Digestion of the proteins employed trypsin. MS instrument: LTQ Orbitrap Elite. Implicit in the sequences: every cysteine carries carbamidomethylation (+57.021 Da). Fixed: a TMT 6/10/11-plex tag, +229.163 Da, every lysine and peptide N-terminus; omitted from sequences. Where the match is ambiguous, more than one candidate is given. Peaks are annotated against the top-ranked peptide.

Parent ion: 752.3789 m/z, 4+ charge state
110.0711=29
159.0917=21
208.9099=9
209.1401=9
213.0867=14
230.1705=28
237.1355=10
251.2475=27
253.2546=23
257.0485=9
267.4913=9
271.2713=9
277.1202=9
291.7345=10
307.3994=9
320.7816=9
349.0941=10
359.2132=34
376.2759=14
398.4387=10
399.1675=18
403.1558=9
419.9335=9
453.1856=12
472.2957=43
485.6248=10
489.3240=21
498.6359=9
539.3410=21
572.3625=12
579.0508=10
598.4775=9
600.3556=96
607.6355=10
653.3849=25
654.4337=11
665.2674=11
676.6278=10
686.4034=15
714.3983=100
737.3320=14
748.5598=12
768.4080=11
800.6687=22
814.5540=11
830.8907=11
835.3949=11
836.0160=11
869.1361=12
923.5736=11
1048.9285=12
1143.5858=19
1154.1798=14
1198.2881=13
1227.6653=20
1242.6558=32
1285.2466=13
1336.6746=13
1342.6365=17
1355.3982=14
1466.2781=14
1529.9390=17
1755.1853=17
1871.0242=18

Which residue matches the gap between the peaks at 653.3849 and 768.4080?
Gap of 115.0231 observed, consistent with residue mass 115.0269 for aspartate (D).

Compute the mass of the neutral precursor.
3005.486 Da, i.e. (m/z − 1.00728) × 4.

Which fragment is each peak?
[(376.2759, "y1 +K"), (539.3410, "y2 +Y"), (653.3849, "y3 +N"), (768.4080, "y4 +D"), (1143.5858, "y7 +FEV"), (1242.6558, "y8 +V"), (359.2132, "b1 +E"), (472.2957, "b2 +L"), (600.3556, "b3 +Q"), (714.3983, "b4 +N"), (572.3625, "a3"), (686.4034, "a4"), (209.1401, "internal-HV-CO"), (213.0867, "internal-DP"), (237.1355, "internal-HV"), (277.1202, "internal-FE"), (399.1675, "internal-PDW"), (453.1856, "internal-WEH"), (665.2674, "internal-PDWEH"), (110.0711, "H immonium"), (159.0917, "W immonium"), (230.1705, "tag ion")]

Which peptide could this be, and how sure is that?
ELQNIASDPDWEHVFEVDNYK
Assignment confidence: 99%

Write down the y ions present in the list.
y1, y2, y3, y4, y7 and y8.

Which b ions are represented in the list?
b1, b2, b3 and b4.

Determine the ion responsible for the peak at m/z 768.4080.
Ion y4 is the peak at m/z 768.4080: the last 4 residues (DNYK), charge 1+.

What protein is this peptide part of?
VWFA domain-containing protein (MGAL_10B006511, A0A8B6CSF4), residues 186 to 206.